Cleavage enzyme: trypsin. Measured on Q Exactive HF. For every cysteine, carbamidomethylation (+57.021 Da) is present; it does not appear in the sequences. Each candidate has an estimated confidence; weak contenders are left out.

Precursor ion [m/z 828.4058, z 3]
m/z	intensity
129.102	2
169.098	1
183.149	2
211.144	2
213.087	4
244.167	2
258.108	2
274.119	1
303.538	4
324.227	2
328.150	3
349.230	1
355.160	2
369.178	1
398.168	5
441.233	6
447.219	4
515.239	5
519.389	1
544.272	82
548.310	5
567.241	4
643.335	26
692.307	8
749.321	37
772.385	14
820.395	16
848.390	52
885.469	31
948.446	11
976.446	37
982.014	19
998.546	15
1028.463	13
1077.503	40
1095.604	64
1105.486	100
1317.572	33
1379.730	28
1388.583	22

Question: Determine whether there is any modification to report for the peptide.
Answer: Modifications to report: none.

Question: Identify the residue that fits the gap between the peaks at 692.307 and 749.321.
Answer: Gap: 57.014 | Match: glycine (G) | Residue mass: 57.021

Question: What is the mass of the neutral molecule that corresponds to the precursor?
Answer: With 1.00728 as the proton mass, (m/z − 1.00728) × 3 = 2482.196 Da.

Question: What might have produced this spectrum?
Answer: ADRDYAGVQEPDAPLLEVPGQDK
Conf.: very high

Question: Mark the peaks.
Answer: y1-H2O (129.102); internal AP (169.098); internal PL-CO (183.149); internal PL (211.144); internal PD (213.087); internal QE (258.108); internal PLL (324.227); internal QEP (355.160); internal PGQD (398.168); y4 (447.219); y5 (544.272); y10++ (548.310); y6 (643.335); b6 (692.307); b7 (749.321); y7 (772.385); a8 (820.395); b8 (848.390); y8 (885.469); b9 (976.446); y9 (998.546); y10 (1095.604); b10 (1105.486); b12 (1317.572)

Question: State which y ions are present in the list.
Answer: y4, y5, y6, y7, y8, y9 and y10.

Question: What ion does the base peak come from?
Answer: For m/z 1105.486, the assignment is b10: the first 10 residues (ADRDYAGVQE), charge 1+.

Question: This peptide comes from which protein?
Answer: V-type proton ATPase subunit a (CHLRE_09g402500v5, A8J1K0), residues 154 to 176.

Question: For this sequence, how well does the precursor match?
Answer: -0.8 ppm, based on a calculated m/z of 828.4065.